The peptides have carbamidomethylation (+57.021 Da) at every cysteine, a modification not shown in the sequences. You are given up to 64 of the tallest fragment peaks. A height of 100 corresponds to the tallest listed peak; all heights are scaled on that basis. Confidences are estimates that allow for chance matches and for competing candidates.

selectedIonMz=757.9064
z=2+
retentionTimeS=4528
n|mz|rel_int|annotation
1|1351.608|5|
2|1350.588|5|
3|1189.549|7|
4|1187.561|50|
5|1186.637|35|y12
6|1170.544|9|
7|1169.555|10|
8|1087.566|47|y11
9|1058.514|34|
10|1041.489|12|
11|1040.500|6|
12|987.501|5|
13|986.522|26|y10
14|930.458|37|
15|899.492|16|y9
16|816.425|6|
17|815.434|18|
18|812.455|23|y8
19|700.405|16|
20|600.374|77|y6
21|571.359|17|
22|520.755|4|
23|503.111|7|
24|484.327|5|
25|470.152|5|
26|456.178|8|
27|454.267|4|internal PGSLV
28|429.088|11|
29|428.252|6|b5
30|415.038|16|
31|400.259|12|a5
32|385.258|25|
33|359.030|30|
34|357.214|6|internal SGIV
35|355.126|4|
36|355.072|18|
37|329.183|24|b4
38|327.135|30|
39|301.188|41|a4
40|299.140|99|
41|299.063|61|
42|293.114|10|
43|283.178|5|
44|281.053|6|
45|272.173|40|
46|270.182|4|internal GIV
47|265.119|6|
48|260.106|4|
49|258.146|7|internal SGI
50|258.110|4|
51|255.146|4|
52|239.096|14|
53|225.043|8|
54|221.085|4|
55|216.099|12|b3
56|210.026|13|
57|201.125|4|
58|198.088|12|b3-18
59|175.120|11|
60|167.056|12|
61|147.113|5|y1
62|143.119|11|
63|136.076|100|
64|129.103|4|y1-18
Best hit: ASGIVTSSPDPGSLVK
Confidence: very high
Modified residues: none; Monoisotopic mass: 1513.7988 Da; Cleavages seen: 8 of 15; Residues the ladder does not order: A1-G3, P9-D10, P11-V15
Probable co-eluting peptide: YYEQDDESVLPR (2+, m/z 757.34): y1 175.120, y2 272.173, b2 327.135, y3 385.258, b3 456.178, y4 484.327, y5 571.359, y6 700.405, y7 815.434, y8 930.458, y9 1058.514, y10 1187.561

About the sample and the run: Protease used: trypsin. Mass spectrometer: Q Exactive.